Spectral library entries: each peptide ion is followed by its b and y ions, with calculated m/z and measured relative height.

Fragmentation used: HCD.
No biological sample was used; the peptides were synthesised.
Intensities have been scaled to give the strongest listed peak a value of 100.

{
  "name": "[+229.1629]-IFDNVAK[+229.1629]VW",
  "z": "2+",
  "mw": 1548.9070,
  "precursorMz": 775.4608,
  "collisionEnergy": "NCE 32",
  "mz": [205.097,343.254,490.323,605.350,623.882,661.423,673.416,719.393,732.461,818.461,831.529,889.498,945.572,1060.599,1207.667],
  "intensity": [2,40,12,72,91,22,100,29,29,25,9,18,60,18,56],
  "annotation": ["y1","b1","b2","b3","b7++","y3","b8++","b4","y4","b5","y5","b6","y6","y7","y8"]
}

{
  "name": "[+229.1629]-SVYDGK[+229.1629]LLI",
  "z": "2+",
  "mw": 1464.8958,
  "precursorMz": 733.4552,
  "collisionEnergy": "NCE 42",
  "mz": [132.102,245.186,317.202,358.270,416.271,554.824,579.334,611.366,667.908,694.361,715.528,751.382,772.549,887.576,1050.640,1149.708],
  "intensity": [1,2,97,2,58,58,25,36,14,100,5,14,46,10,12,8],
  "annotation": ["y1","y2","b1","y3","b2","b6++","b3","b7++","b8++","b4","y4","b5","y5","y6","y7","y8"]
}

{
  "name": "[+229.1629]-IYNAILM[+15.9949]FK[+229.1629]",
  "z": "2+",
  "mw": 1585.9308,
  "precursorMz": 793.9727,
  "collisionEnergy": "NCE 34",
  "mz": [343.254,376.276,506.318,523.344,620.361,670.380,691.398,783.464,804.482,896.548,917.566,967.585,1064.601,1081.628,1244.691],
  "intensity": [100,48,48,52,57,14,95,19,95,10,67,10,10,10,19],
  "annotation": ["b1","y1","b2","y2","b3","y3","b4","y4","b5","y5","b6","y6","b7","y7","y8"]
}

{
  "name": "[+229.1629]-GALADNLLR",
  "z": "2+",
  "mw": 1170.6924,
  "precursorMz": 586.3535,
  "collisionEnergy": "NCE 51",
  "mz": [175.119,287.192,288.203,358.229,401.287,471.313,515.330,542.350,630.357,657.377,701.394,771.420,814.478],
  "intensity": [100,39,15,72,5,65,26,31,3,91,2,25,1],
  "annotation": ["y1","b1","y2","b2","y3","b3","y4","b4","y5","b5","y6","b6","y7"]
}

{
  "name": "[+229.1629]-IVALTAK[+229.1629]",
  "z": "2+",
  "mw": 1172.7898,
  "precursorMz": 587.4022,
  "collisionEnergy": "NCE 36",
  "mz": [343.254,376.276,442.323,447.313,513.360,548.361,626.444,661.445,727.492,732.482,798.529,831.550],
  "intensity": [100,44,63,36,60,60,40,40,25,64,11,89],
  "annotation": ["b1","y1","b2","y2","b3","y3","b4","y4","b5","y5","b6","y6"]
}

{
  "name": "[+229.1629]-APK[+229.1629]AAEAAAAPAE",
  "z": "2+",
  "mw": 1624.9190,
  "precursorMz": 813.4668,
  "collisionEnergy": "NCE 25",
  "mz": [301.207,316.150,387.187,513.821,549.340,584.858,620.377,655.895,704.422,739.940,1168.709,1239.746,1310.783],
  "intensity": [3,36,7,2,3,7,23,100,2,12,2,4,10],
  "annotation": ["b1","y3","y4","b6++","b7++","b8++","b9++","b10++","b11++","b12++","b8","b9","b10"]
}

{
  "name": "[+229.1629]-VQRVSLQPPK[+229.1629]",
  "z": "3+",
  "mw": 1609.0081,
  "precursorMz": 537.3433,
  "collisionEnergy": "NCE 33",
  "mz": [237.168,285.694,307.203,329.239,376.276,400.253,456.795,457.297,473.328,520.824,569.351,570.381,641.396,698.440,912.583,1040.641],
  "intensity": [8,51,8,9,40,8,7,16,58,73,14,100,9,6,4,13],
  "annotation": ["y2++","y3++","b3++","b1","y1","b5++","b6++","b2","y2","b7++","b8++","y3","y9++","y4","b6","b7"]
}

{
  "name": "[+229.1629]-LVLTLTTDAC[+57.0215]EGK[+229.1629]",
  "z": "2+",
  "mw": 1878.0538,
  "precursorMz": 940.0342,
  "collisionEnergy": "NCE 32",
  "mz": [343.254,376.276,433.297,442.323,555.407,562.340,656.454,722.370,769.539,793.408,870.586,908.435,971.634,1009.482,1086.661,1110.530,1157.698,1223.614,1317.729,1324.662,1437.746,1446.771,1503.793,1536.814],
  "intensity": [88,15,50,100,71,15,57,20,34,72,23,22,5,30,34,53,8,30,4,43,38,8,3,25],
  "annotation": ["b1","y1","y2","b2","b3","y3","b4","y4","b5","y5","b6","y6","b7","y7","b8","y8","b9","y9","b10","y10","y11","b11","b12","y12"]
}

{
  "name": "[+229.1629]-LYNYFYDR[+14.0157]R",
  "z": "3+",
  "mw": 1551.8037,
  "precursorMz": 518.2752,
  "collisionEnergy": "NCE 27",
  "mz": [173.121,175.119,230.635,312.167,343.254,345.236,385.701,460.263,467.233,506.318,605.786,620.361,623.326,689.853,770.394,783.424,930.492,1208.583],
  "intensity": [100,7,1,2,3,2,2,2,2,3,2,12,3,5,1,7,2,15],
  "annotation": ["y2++","y1","y3++","y4++","b1","y2","y5++","y3","y6++","b2","y8++","b3","y4","b8++","y5","b4","b5","b7"]
}

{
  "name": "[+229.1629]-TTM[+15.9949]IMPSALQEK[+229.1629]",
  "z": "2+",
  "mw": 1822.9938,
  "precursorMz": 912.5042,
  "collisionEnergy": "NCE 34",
  "mz": [331.218,376.276,432.266,501.295,505.318,566.815,579.301,633.377,692.385,746.461,817.498,823.426,904.530,1001.583,1007.510,1078.547,1132.623,1191.631,1245.707,1319.690,1448.733,1493.791],
  "intensity": [45,67,32,4,35,2,27,31,28,19,13,30,11,100,3,3,29,3,9,2,2,1],
  "annotation": ["b1","y1","b2","y7++","y2","y8++","b3","y3","b4","y4","y5","b5","y6","y7","b7","b8","y8","b9","y9","b10","b11","y11"]
}